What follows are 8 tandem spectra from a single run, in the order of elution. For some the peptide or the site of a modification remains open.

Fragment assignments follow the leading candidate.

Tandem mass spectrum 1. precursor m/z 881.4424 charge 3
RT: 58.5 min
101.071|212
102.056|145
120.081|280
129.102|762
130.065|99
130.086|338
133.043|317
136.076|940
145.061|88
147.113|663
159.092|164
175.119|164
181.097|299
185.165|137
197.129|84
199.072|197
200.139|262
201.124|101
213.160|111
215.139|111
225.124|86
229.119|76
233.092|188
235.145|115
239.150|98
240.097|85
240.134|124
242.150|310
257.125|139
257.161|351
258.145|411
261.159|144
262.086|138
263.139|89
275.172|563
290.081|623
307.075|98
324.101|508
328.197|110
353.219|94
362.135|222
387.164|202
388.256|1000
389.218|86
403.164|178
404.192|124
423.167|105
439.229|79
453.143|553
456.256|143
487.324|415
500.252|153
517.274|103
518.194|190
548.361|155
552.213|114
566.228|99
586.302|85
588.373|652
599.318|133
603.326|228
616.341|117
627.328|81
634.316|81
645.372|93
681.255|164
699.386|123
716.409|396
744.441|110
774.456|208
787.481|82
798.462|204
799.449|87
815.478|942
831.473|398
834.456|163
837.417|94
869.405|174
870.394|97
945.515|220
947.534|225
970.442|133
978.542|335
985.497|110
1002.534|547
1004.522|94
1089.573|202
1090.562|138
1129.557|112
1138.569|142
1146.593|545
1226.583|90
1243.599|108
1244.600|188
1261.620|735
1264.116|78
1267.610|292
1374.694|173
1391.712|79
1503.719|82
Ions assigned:
147.113  y_1
275.172  y_2
388.256  y_3
487.324  y_4
588.373  y_5
774.456  y_6
831.473  y_7
945.515  y_8
1002.534  y_9
1089.573  y_10
1146.593  y_11
1261.620  y_12
1374.694  y_13
200.139  b_2
328.197  b_3
456.256  b_4
603.326  b_5
716.409  b_6
815.478  b_7
978.542  b_8
1138.569  b_9
1267.610  b_10
634.316  b_10^2
129.102  y_1-H2O
130.086  y_1-NH3
257.161  y_2-H2O
258.145  y_2-NH3
1129.557  y_11-NH3
1243.599  y_12-H2O
1244.600  y_12-NH3
439.229  b_4-NH3
586.302  b_5-NH3
699.386  b_6-NH3
787.481  a_7
145.061  internal GS
185.165  internal LV-CO
201.124  internal TV
213.160  internal LV
229.119  internal ID
235.145  internal VY-CO
242.150  internal LQ
257.125  internal QQ
261.159  internal FL
262.086  internal C(cam)E-CO
263.139  internal VY
290.081  internal C(cam)E
324.101  internal YC(cam)
389.218  internal QFL
403.164  internal C(cam)EI
404.192  internal QQF
423.167  internal VYC(cam)
453.143  internal YC(cam)E
517.274  internal QQFL
518.194  internal C(cam)EID
552.213  internal VYC(cam)E
566.228  internal YC(cam)EI
101.071  imm Q
102.056  imm E
120.081  imm F
133.043  imm C(cam)
136.076  imm Y
159.092  imm W
Plausible peptides: {"AKQQFLVYC(cam)EIDGSGNGWTVLQK at M+1": "99%"}
Measured neutral mass: 2641.305 Da (M+1 peak)

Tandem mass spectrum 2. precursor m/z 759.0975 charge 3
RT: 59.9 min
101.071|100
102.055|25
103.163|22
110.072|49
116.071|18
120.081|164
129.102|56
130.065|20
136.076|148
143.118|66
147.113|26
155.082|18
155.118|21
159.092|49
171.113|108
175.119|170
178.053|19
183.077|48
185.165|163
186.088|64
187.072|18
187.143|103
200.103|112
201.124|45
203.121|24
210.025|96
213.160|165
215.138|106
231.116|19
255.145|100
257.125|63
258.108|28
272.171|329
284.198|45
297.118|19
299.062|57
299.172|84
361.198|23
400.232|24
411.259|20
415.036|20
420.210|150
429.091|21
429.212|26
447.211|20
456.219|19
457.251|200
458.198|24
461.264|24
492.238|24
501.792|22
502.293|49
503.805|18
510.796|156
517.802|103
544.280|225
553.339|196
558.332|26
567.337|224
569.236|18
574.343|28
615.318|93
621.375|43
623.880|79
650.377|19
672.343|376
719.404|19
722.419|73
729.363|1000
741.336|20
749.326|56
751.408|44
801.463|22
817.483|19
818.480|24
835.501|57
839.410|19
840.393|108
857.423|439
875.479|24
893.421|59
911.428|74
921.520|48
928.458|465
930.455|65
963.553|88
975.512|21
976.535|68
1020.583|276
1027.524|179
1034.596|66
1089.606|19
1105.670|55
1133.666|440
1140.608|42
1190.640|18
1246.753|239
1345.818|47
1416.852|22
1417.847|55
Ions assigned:
175.119  y_1
272.171  y_2
400.232  y_3
457.251  y_4
544.280  y_5
615.318  y_6
672.343  y_7
729.363  y_8
857.423  y_9
429.212  y_9^2
928.458  y_10
1027.524  y_11
1140.608  y_12
213.160  b_2
621.375  b_6
722.419  b_7
835.501  b_8
963.553  b_9
1020.583  b_10
510.796  b_10^2
1133.666  b_11
567.337  b_11^2
1246.753  b_12
623.880  b_12^2
1345.818  b_13
1416.852  b_14
801.463  b_16^2
255.145  y_2-NH3
839.410  y_9-H2O
840.393  y_9-NH3
420.210  y_9-H2O^2
911.428  y_10-NH3
456.219  y_10-NH3^2
817.483  b_8-H2O
501.792  b_10-H2O^2
558.332  b_11-H2O^2
185.165  a_2
1105.670  a_11
143.118  internal GL-CO
171.113  internal GL
186.088  internal QG
187.143  internal TI-CO
200.103  internal AQ
201.124  internal LS
215.138  internal TI
257.125  internal AQG
284.198  internal GLL
299.172  internal IQG
101.071  imm Q
110.072  imm H
502.293  b_10-H2O^2 13C
818.480  b_8-H2O 13C
1417.847  b_14 13C
Plausible peptides: {"VLSALHTIQGLLVAQGGASGQPR at M+2": "98%"}
Measured neutral mass: 2274.271 Da (M+2 peak)

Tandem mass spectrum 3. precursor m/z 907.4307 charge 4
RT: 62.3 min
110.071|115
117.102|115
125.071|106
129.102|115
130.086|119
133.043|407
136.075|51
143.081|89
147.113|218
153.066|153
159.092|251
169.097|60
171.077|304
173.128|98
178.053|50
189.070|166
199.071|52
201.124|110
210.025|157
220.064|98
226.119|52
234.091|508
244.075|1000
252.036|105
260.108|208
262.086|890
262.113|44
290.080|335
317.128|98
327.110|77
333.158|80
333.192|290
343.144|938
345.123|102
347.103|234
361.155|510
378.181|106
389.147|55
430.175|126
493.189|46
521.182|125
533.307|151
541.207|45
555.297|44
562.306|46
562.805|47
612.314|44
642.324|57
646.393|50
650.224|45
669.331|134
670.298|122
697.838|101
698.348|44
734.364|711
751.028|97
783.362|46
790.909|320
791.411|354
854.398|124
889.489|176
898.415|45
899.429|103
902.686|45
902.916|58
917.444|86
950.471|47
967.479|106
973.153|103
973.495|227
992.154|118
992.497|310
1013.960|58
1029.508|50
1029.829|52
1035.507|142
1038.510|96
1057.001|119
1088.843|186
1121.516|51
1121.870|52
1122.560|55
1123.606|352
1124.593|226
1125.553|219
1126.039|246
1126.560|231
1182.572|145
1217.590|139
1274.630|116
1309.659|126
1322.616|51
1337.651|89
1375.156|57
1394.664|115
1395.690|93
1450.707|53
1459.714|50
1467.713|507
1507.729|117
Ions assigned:
147.113  y_1
333.192  y_2
533.307  y_4
646.393  y_5
889.489  y_7
1123.606  y_9
562.306  y_9^2
642.324  y_10^2
1467.713  y_12
734.364  y_12^2
790.909  y_13^2
1057.001  y_18^2
1125.553  y_19^2
1217.590  y_21^2
1309.659  y_23^2
1375.156  y_24^2
973.153  y_26^3
992.154  y_27^3
262.086  b_2
361.155  b_3
521.182  b_4
650.224  b_5
129.102  y_1-H2O
130.086  y_1-NH3
1450.707  y_12-NH3
244.075  b_2-H2O
343.144  b_3-H2O
133.043  a_1
234.091  a_2
333.158  a_3
493.189  a_4
169.097  internal PA
173.128  internal TV-CO
201.124  internal TV
226.119  internal GPA
260.108  internal VC(cam)
290.080  internal C(cam)E
327.110  internal PSC(cam)-H2O
345.123  internal PSC(cam)
347.103  internal C(cam)EG
389.147  internal VC(cam)E
555.297  internal PAMAIA
110.071  imm H
159.092  imm W
562.805  y_9^2 13C
791.411  y_13^2 13C
973.495  y_26^3 13C
992.497  y_27^3 13C
Plausible peptides: {"C(cam)TVC(cam)EGPAMAIAIHSQTTDIPSC(cam)PHGWISLWK at M+3": "99%"}
Measured neutral mass: 3625.694 Da (M+3 peak)

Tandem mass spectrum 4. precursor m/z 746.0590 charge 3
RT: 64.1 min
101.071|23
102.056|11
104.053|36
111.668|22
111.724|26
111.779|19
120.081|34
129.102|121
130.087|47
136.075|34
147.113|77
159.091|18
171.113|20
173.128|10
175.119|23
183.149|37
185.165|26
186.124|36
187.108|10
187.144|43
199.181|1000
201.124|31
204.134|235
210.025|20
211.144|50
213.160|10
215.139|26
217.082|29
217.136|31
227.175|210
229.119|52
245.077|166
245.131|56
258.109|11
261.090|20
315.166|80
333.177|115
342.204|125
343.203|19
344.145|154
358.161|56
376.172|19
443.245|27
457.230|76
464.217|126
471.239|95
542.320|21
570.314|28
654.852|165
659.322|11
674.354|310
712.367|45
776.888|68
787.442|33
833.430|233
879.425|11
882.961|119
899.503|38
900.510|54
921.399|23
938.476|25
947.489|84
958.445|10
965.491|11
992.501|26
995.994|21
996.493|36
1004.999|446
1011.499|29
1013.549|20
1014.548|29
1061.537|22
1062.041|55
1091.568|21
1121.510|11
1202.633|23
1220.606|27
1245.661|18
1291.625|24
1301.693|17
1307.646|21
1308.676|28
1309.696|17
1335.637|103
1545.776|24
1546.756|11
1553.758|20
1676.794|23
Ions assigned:
147.113  y_1
204.134  y_2
333.177  y_3
464.217  y_4
674.354  y_6
787.442  y_7
654.852  y_11^2
712.367  y_12^2
776.888  y_13^2
833.430  y_14^2
882.961  y_15^2
947.489  y_16^2
1004.999  y_17^2
1061.537  y_18^2
227.175  b_2
342.204  b_3
570.314  b_5
129.102  y_1-H2O
130.087  y_1-NH3
186.124  y_2-H2O
187.108  y_2-NH3
315.166  y_3-H2O
938.476  y_16-H2O^2
995.994  y_17-H2O^2
996.493  y_17-NH3^2
199.181  a_2
542.320  a_5
183.149  internal LP-CO
185.165  internal VI-CO
187.144  internal TL-CO
201.124  internal ID-CO
211.144  internal LP
213.160  internal VI
215.139  internal TL
217.082  internal DT
217.136  internal LM-CO
229.119  internal ID
245.077  internal DE
245.131  internal LM
261.090  internal ME
344.145  internal DEV
358.161  internal IDE
457.230  internal IDEV
102.056  imm E
104.053  imm M
136.075  imm Y
1062.041  y_18^2 13C
Plausible peptides: {"LIDEVIEDTRYTLPLMEGK at M+1": "99%"}
Measured neutral mass: 2235.155 Da (M+1 peak)

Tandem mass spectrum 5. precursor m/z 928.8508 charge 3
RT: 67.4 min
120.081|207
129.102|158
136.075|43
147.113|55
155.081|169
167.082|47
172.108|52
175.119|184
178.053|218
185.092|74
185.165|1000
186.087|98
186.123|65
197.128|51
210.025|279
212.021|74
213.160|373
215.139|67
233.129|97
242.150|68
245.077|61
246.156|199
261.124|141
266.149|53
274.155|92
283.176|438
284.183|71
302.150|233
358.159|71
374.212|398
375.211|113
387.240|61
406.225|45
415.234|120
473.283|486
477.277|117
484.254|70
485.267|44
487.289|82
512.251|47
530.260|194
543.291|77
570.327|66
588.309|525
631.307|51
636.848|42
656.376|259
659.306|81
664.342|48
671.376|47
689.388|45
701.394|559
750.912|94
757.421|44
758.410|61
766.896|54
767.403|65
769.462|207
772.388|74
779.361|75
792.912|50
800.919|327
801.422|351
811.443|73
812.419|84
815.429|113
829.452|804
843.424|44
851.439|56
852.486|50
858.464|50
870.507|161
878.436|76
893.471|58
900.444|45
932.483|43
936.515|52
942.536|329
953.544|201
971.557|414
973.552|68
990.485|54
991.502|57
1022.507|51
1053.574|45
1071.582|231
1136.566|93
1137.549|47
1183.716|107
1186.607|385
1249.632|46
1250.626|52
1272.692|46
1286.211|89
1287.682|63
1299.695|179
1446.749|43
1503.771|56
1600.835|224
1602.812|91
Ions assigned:
175.119  y_1
246.156  y_2
374.212  y_3
473.283  y_4
588.309  y_5
701.394  y_6
829.452  y_7
415.234  y_7^2
942.536  y_8
1071.582  y_9
1186.607  y_10
1299.695  y_11
1446.749  y_12
1503.771  y_13
1600.835  y_14
800.919  y_14^2
851.439  y_15^2
213.160  b_2
1183.716  b_11
811.443  y_7-H2O
812.419  y_7-NH3
406.225  y_7-H2O^2
1053.574  y_9-H2O
185.165  a_2
155.081  internal PG
186.123  internal GK
197.128  internal VP
215.139  internal LT
233.129  internal PY-CO
242.150  internal IQ
245.077  internal DE
261.124  internal PY
283.176  internal PGK
302.150  internal PGF
358.159  internal LDE
487.289  internal PYIL
530.260  internal PGFLD
543.291  internal PGKPY
656.376  internal PGKPYI
659.306  internal PGFLDE
689.388  internal PYILTT
120.081  imm F
136.075  imm Y
801.422  y_14^2 13C
Plausible peptides: {"IVPGKPYILTTPGFLDEIQLDVQAR at M+1": "99%"}
Measured neutral mass: 2783.531 Da (M+1 peak)

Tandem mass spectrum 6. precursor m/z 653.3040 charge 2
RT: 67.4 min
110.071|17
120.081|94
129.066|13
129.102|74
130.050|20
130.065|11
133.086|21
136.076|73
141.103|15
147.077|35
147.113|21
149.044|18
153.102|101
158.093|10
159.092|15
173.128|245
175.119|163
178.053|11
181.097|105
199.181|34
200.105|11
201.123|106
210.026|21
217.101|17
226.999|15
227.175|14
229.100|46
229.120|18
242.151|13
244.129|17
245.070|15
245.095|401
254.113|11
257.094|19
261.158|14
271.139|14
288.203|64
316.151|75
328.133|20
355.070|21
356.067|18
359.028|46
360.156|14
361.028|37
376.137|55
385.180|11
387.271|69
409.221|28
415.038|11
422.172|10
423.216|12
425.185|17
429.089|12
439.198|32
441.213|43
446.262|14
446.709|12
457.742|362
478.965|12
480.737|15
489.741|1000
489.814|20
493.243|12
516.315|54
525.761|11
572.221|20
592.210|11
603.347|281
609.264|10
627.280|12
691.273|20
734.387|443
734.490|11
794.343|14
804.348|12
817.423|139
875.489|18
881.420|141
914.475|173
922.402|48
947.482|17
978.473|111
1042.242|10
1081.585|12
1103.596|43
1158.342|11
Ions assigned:
175.119  y_1
288.203  y_2
387.271  y_3
516.315  y_4
603.347  y_5
734.387  y_6
881.420  y_7
441.213  y_7^2
978.473  y_8
489.741  y_8^2
257.094  b_2
328.133  b_3
425.185  b_4
572.221  b_5
158.093  y_1-NH3
817.423  y_7-CH4SO
914.475  y_8-CH4SO
457.742  y_8-CH4SO^2
480.737  y_8-H2O^2
229.100  a_2
201.123  internal EV-CO
217.101  internal PM(ox)-CO
229.120  internal EV
245.095  internal PM(ox)
316.151  internal SEV
376.137  internal PM(ox)M
592.210  internal PM(ox)MSE
Plausible peptides: {"C(pyrocam)LAPM(ox)MSEVLR": "70%", "anything else": "30%"}
Measured neutral mass: 1304.593 Da

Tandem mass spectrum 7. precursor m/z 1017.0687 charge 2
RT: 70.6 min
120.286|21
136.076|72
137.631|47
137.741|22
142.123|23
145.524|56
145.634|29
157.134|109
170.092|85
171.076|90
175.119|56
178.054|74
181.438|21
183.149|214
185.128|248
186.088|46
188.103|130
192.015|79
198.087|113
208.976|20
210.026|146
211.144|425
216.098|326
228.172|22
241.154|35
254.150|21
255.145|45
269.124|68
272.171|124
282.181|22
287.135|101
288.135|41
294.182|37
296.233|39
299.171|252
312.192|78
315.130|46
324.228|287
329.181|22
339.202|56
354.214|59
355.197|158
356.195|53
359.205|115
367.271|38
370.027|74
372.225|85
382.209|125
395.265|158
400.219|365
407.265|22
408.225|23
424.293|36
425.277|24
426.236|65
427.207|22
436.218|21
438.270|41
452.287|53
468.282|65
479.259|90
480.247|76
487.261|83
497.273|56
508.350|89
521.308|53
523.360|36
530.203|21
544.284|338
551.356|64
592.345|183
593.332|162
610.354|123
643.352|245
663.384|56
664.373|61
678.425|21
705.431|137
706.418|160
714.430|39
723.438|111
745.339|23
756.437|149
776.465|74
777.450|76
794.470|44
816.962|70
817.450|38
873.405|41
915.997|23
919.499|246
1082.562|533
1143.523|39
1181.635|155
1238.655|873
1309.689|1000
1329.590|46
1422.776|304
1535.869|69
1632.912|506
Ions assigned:
175.119  y_1
272.171  y_2
359.205  y_3
487.261  y_5
544.284  y_6
643.352  y_7
756.437  y_8
919.499  y_9
1082.562  y_10
1181.635  y_11
1238.655  y_12
1309.689  y_13
1422.776  y_14
1535.869  y_15
1632.912  y_16
816.962  y_16^2
185.128  b_2
299.171  b_3
400.219  b_4
497.273  b_5
610.354  b_6
723.438  b_7
794.470  b_8
255.145  y_2-NH3
915.997  y_18-NH3^2
382.209  b_4-H2O
479.259  b_5-H2O
480.247  b_5-NH3
592.345  b_6-H2O
593.332  b_6-NH3
705.431  b_7-H2O
706.418  b_7-NH3
776.465  b_8-H2O
777.450  b_8-NH3
157.134  a_2
372.225  a_4
183.149  internal PL-CO
186.088  internal AN
188.103  internal NT-CO
198.087  internal NT-H2O
211.144  internal PL
216.098  internal NT
269.124  internal ANT-H2O
287.135  internal ANT
294.182  internal TPL-H2O
312.192  internal TPL
324.228  internal PLI
395.265  internal PLIA
425.277  internal TPLI
426.236  internal NTPL
452.287  internal PLIAG
551.356  internal PLIAGV
136.076  imm Y
Plausible peptides: {"LANTPLIAGVYYIVGGASPR at M+1": "99%"}
Measured neutral mass: 2032.123 Da (M+1 peak)

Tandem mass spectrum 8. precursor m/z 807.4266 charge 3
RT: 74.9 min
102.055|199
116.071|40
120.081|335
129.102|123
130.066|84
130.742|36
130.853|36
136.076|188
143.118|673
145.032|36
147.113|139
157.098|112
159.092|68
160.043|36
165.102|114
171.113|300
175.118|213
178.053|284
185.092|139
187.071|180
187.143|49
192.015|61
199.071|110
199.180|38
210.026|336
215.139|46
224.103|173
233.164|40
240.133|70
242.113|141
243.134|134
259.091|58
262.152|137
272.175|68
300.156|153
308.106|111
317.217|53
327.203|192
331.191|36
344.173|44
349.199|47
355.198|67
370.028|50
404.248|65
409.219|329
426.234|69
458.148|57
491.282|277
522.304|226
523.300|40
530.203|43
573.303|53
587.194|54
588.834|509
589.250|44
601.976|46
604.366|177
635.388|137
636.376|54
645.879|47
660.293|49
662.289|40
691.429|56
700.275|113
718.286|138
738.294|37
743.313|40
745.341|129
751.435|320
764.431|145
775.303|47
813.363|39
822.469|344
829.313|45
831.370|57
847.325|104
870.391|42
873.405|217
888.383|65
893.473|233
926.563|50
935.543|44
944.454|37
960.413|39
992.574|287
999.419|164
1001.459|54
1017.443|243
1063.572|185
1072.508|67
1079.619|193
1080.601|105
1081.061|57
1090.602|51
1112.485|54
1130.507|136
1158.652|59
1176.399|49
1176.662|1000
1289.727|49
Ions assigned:
147.113  y_1
317.217  y_3
404.248  y_4
491.282  y_5
604.366  y_6
751.435  y_7
822.469  y_8
935.543  y_9
992.574  y_10
1079.619  y_11
1176.662  y_12
588.834  y_12^2
171.113  b_2
300.156  b_3
775.303  b_8
888.383  b_9
1017.443  b_10
1130.507  b_11
129.102  y_1-H2O
1158.652  y_12-H2O
636.376  y_13-H2O^2
870.391  b_9-H2O
999.419  b_10-H2O
143.118  a_2
157.098  internal PS-CO
185.092  internal PS
215.139  internal IE-CO
224.103  internal PSG-H2O
242.113  internal PSG
243.134  internal IE
355.198  internal LPSG
426.234  internal PSGLA
573.303  internal PSGLAF
102.055  imm E
120.081  imm F
Plausible peptides: {"GIESGSEDLEILPSGLAFISSGLK at M+1": "99%"}
Measured neutral mass: 2419.258 Da (M+1 peak)

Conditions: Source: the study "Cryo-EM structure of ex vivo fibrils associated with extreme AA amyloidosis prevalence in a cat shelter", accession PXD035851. Organism: Felis catus. Conditions of this sample: strain: domestic short hair; material: kidney; health: AA amyloidosis with renal failure; setting: animal shelter. Enzyme: trypsin. Instrument and fragmentation method: Q Exactive, HCD.